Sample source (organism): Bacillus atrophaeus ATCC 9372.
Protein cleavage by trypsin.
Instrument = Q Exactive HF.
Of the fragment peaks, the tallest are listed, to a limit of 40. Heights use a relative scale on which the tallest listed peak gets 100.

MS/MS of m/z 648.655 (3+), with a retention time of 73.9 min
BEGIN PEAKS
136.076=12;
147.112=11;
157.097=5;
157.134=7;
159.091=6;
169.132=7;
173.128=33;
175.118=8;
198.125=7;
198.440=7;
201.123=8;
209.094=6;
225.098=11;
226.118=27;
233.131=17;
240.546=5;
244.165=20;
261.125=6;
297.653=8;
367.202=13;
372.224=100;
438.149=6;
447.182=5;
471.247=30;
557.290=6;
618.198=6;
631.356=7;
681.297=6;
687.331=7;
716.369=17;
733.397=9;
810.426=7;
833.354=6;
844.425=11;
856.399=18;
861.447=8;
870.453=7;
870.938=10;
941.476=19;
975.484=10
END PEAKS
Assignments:
mz,ion
147.11,y1 +K
244.17,y2 +P
716.37,y6
844.43,y7 +Q
941.48,y8 +P
471.25,y8 2+
557.29,b5
856.40,b8 +PSD
447.18,int PSDF
Hits:
1) VAKEEPSDFPQNMLNPK	good, 90%
Modifications: none
Molecular formula: C85H134N22O28S
Explained intensity: 26%
Order taken from the database: V1-E5, P6-D8, N12-N15